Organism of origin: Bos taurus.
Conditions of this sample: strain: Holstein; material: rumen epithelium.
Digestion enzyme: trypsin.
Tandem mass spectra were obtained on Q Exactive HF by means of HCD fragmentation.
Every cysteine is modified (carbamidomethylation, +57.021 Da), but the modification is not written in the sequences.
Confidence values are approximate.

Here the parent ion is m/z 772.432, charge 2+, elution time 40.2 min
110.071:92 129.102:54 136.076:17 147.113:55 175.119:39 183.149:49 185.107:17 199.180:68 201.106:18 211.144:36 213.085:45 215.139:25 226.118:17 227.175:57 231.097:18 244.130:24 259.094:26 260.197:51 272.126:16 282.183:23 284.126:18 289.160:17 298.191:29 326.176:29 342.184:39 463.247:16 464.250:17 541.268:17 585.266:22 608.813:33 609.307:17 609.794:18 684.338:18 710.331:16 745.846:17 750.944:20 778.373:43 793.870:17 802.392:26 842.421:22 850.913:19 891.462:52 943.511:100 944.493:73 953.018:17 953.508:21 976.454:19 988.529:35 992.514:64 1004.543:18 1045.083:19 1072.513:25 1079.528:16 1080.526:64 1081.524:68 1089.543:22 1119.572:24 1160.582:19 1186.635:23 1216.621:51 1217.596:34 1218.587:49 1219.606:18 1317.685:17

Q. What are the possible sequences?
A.
1) ILMDKPEMNIVLK, firm

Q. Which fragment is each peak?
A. 147.113 is y1 | 260.197 is y2 | 943.511 is y8 | 1186.635 is y10 | 1317.685 is y11 | 227.175 is b2 | 1072.513 is b9 | 129.102 is y1-H2O | 199.180 is a2